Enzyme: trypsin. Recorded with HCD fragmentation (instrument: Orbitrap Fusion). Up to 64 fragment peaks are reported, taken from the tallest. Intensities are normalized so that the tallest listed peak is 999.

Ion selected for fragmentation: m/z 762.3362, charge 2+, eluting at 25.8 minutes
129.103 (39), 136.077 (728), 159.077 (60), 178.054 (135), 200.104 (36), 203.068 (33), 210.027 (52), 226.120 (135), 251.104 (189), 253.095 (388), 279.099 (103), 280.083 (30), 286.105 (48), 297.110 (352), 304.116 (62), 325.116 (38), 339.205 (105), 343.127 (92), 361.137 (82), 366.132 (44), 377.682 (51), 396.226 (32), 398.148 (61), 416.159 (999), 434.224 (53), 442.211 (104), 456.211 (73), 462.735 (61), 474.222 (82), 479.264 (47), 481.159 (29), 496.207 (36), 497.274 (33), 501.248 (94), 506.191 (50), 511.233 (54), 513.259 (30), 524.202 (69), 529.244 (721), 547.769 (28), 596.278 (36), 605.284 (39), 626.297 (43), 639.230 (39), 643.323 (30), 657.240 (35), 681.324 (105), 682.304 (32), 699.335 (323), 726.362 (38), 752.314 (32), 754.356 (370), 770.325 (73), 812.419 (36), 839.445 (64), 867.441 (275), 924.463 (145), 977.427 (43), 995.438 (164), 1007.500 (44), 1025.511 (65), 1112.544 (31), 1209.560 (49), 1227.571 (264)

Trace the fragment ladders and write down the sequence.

The precursor ion (m/z 762.3362, charge 2+) has a neutral mass of 1522.658 Da.

y series, reading in from the C-terminus, initial value water plus a proton (19.018):
y2 297.110: +278.092 = a mass that would fit D + Y, or F + M, or M + M(+15.99)
y? 657.240: +360.130 = residues left unassigned
y? 770.325: +113.085 = L/I
y? 995.438: +225.113 = a mass that would fit P + Q
Spacing between the final y ion and MH+: 528.23 = residues left unassigned

b ladder from the N-terminus, baseline proton = 1.007:
b2 253.095: +252.088 = a mass that would fit D + H
b3 416.159: +163.064 = Y
b4 529.244: +113.085 = L/I
b5 626.297: +97.053 = P
b6 754.356: +128.059 = Q
b7 867.441: +113.085 = L/I
b8 924.463: +57.022 = G
b9 1025.511: +101.048 = T
b10 1112.544: +87.033 = S
b11 1227.571: +115.027 = D
What is left from the last b ion to MH+ less water: 278.08 = a mass that would fit D + Y, or M + M(+15.99)

These singly charged ions give only part of the sequence: [252.088]YLPQLGTSD[278.092]. Read L as L or I.

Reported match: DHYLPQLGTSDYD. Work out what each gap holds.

- DH: calculated 252.086, observed 252.088
- YD: calculated 278.090, observed 278.092
Whole peptide: calculated 1522.658 Da, measured 1522.658.

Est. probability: 99%
Assignments:
- Y immonium, 136.077
- GT internal, 159.077
- SD internal, 203.068
- PQ internal, 226.120
- b2, 253.095
- y2-H2O, 279.099
- TSD-H2O internal, 286.105
- y2, 297.110
- TSD internal, 304.116
- LPQ internal, 339.205
- GTSD internal, 361.137
- SDY internal, 366.132
- b6++, 377.682
- PQLG internal, 396.226
- b3-H2O, 398.148
- b3, 416.159
- b7++, 434.224
- b8++, 462.735
- y4-H2O, 481.159
- PQLGT internal, 497.274
- a4, 501.248
- b4-H2O, 511.233
- b9++, 513.259
- b4, 529.244
- b10-H2O++, 547.769
- b11-H2O++, 605.284
- b5, 626.297
- y6-H2O, 639.230
- y6, 657.240
- a6, 726.362
- y7-H2O, 752.314
- b6, 754.356
- y7, 770.325
- a7, 839.445
- b7, 867.441
- b8, 924.463
- y9-H2O, 977.427
- y9, 995.438
- b9-H2O, 1007.500
- b9, 1025.511
- b10, 1112.544
- b11-H2O, 1209.560
- b11, 1227.571